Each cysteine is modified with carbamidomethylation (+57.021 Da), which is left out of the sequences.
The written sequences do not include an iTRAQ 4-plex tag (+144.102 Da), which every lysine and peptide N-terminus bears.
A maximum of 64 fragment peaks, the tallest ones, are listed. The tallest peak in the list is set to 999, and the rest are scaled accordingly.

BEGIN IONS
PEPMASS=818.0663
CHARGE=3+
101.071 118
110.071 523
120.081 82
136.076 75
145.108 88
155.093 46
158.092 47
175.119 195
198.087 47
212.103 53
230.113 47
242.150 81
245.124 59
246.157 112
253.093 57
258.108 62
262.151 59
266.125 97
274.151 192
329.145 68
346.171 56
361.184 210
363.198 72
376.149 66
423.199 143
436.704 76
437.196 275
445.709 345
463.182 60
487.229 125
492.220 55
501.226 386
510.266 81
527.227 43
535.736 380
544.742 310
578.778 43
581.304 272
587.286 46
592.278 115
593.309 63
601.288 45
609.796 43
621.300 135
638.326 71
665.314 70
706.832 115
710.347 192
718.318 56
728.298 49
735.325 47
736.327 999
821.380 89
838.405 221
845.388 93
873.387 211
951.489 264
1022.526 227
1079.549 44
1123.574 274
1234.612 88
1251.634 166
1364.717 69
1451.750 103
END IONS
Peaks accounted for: 175.119 [y1 +R] | 262.151 [y2 +S] | 363.198 [y3 +T] | 510.266 [y4 +F] | 581.304 [y5 +A] | 710.347 [y6 +E] | 838.405 [y7 +Q] | 951.489 [y8 +L] | 1022.526 [y9 +A] | 1123.574 [y10 +T] | 1251.634 [y11 +Q] | 1364.717 [y12 +L] | 1451.750 [y13 +S] | 274.151 [b1 +E] | 361.184 [b2 +S] | 621.300 [b4 +PY] | 736.327 [b5 +D] | 873.387 [b6 +H] | 437.196 [b6++] | 501.226 [b7++ +Q] | 544.742 [b8++ +S] | 601.288 [b9++ +L] | 665.314 [b10++ +Q] | 158.092 [y1-NH3] | 245.124 [y2-NH3] | 346.171 [y3-NH3] | 821.380 [y7-NH3] | 1234.612 [y11-NH3] | 718.318 [b5-H2O] | 492.220 [b7-H2O++] | 535.736 [b8-H2O++] | 592.278 [b9-H2O++] | 706.832 [b11-H2O++] | 246.157 [a1] | 593.309 [a4] | 845.388 [a6] | 212.103 [int. QT-H2O] | 230.113 [int. QT] | 242.150 [int. LQ] | 253.093 [int. DH] | 258.108 [int. QE] | 266.125 [int. HQ] | 329.145 [int. QEA] | 376.149 [int. PYD] | 463.182 [int. SPYD] | 728.298 [int. PYDHQS] | 101.071 [Imm-Q] | 110.071 [Imm-H] | 120.081 [Imm-F] | 136.076 [Imm-Y] | 145.108 [tag ion]
Peptide matches:
1. ESPYDHQSLQTALQEAFTSR, probability 99%
Modified residues: only the fixed ones; Backbone bonds with an ion: 18 of 19; Protein match: Epithelial cell adhesion molecule (Epcam, Q99JW5); Protein positions: 154-173; Order taken from the database: P3-Y4

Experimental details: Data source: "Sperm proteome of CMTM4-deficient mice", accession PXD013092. Species of origin: Mus musculus. Recorded for this sample: material: sperm; itraq mix: Cmtm4 knockout and wild type. Protease for the digest: trypsin. Source instrument: Q Exactive.